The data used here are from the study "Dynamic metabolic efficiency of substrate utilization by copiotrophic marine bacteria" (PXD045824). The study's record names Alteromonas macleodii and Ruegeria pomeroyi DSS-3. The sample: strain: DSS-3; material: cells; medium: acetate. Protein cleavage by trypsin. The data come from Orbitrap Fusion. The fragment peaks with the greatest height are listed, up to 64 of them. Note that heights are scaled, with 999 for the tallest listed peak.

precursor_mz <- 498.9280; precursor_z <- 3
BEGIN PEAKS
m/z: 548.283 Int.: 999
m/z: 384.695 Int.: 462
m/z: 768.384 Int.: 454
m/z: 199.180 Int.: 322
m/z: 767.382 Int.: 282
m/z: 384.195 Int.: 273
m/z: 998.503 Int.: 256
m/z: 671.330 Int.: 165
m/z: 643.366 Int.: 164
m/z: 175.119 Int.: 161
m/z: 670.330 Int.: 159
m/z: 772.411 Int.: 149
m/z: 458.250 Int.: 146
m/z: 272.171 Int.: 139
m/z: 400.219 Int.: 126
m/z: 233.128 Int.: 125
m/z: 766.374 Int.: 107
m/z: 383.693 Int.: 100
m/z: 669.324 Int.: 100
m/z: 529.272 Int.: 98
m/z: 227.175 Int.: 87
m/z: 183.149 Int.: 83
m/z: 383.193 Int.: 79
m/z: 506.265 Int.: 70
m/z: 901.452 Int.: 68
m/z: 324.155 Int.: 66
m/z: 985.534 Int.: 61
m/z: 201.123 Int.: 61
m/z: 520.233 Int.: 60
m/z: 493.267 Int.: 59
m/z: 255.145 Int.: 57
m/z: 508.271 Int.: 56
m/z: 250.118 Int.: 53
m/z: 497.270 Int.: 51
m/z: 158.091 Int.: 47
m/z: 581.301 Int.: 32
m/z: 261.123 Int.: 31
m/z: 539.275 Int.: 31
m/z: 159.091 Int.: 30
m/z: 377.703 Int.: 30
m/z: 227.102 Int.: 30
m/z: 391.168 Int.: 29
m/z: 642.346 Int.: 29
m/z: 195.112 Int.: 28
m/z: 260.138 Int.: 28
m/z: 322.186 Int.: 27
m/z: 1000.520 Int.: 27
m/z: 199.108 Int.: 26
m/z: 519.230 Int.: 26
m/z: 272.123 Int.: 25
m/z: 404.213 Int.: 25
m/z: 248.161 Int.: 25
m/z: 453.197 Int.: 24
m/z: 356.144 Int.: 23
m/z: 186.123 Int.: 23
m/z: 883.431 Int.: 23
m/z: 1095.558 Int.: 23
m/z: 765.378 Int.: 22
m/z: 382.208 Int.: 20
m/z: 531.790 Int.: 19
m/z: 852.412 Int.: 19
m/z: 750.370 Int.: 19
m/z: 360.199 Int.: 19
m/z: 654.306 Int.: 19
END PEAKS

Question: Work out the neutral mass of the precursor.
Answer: Multiplying (m/z − 1.00728) by 3 gives a neutral mass of 1493.762 Da.

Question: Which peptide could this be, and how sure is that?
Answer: KVGDPPEEGKWPR 0.99

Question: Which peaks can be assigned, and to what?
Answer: 158.09 y(1)-NH3, 159.09 immonium W, 175.12 y(1), 186.12 internal GK, 195.11 internal PP, 199.11 internal PE-CO, 227.10 internal PE, 255.15 y(2)-NH3, 272.12 internal VGD, 272.17 y(2), 322.19 y(5)++, 324.16 internal PPE, 356.14 internal PEE, 377.70 y(6)-H2O++, 382.21 b(4)-H2O, 383.19 b(4)-NH3, 400.22 b(4), 453.20 internal PPEE, 458.25 y(3), 497.27 b(5), 539.28 y(9)-H2O++, 548.28 y(9)++, 643.37 y(5), 772.41 y(6), 852.41 b(8), 901.45 y(7), 998.50 y(8), 1095.56 y(9)